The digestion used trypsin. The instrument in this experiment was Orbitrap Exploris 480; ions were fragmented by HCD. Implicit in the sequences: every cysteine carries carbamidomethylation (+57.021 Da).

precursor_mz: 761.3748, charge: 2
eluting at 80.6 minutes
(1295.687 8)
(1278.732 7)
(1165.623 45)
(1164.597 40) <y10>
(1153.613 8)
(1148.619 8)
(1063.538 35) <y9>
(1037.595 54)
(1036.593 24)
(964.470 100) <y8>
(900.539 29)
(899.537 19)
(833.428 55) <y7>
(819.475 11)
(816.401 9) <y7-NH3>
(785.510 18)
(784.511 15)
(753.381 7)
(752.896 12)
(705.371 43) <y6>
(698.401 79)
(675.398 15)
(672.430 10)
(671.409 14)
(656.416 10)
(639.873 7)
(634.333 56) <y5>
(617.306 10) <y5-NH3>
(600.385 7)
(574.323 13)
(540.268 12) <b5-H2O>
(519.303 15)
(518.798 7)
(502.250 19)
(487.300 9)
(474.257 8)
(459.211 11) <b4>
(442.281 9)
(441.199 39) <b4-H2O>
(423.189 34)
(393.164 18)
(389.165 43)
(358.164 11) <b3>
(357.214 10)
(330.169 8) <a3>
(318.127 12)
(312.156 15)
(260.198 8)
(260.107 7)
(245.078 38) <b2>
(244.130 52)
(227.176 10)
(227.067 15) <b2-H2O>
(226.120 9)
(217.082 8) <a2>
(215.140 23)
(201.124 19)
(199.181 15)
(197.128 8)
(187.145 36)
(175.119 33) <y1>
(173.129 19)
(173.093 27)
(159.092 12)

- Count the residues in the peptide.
  13 residues.

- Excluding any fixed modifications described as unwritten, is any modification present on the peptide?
  None to report.

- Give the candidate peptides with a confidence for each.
  EDITVMQAPQFSR
How sure: 99%
Likely interfering peptide: TAALQHDLALALQR (2+, m/z 760.93): b2 173.093, b3 244.130, b4 357.214, y4 487.300, y5 600.385, y7 784.511, y8 899.537, y9 1036.593